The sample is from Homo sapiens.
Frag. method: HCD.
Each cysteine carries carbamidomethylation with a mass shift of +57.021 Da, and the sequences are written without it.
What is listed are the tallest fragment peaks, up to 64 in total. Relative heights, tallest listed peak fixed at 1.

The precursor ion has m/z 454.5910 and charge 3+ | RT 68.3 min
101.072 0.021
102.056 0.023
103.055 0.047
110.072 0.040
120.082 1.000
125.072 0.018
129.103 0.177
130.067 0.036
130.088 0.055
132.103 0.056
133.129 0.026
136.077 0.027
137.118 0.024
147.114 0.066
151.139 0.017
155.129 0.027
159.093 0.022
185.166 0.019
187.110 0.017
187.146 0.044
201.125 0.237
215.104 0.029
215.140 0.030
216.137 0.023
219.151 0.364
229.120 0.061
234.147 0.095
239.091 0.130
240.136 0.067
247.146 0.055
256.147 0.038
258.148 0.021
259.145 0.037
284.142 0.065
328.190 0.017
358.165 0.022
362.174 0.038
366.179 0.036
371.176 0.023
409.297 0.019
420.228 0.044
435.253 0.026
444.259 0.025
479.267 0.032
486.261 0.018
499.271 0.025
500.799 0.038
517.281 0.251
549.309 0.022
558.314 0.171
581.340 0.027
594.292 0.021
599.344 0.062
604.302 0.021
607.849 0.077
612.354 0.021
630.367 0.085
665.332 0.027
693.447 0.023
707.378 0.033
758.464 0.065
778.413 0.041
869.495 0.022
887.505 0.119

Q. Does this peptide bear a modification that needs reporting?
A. The answer is no.

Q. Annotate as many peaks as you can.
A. 147.11 y1 +K | 234.15 y2 +S | 420.23 y3 +W | 517.28 y4 +P | 259.15 y4^2+ | 630.37 y5 +L | 758.46 y6 +K | 887.51 y7 +E | 444.26 y7^2+ | 500.80 y8^2+ +I | 558.31 y9^2+ +D | 607.85 y10^2+ +V | 247.15 b2 +FV | 362.17 b3 +D | 604.30 b5 +IE | 129.10 y1-18 | 130.09 y1-17 | 216.14 y2-18 | 499.27 y4-18 | 612.35 y5-18 | 869.50 y7-18 | 435.25 y7-18^2+ | 549.31 y9-18^2+ | 219.15 a2 | 187.11 int. VD-28 | 201.13 int. DI-28 | 215.10 int. VD | 229.12 int. DI | 240.14 int. EK-18 | 256.15 int. PW-28 | 258.15 int. EK | 284.14 int. PW | 328.19 int. VDI | 358.17 int. DIE | 371.18 int. PWS | 486.26 int. DIEK | 102.06 Imm-E | 120.08 Imm-F | 159.09 Imm-W

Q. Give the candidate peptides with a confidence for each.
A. FVDIEKLPWSK
Chance of being right: 0.99

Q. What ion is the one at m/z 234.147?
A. Ion y2 is the peak at m/z 234.147: the last 2 residues (SK), charge 1+.

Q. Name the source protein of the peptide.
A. Glycogen phosphorylase, liver form (PYGL, P06737), residues 354 to 364.

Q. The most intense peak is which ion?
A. Ion: Imm-F. m/z: 120.082. Corresponds to the immonium ion of phenylalanine.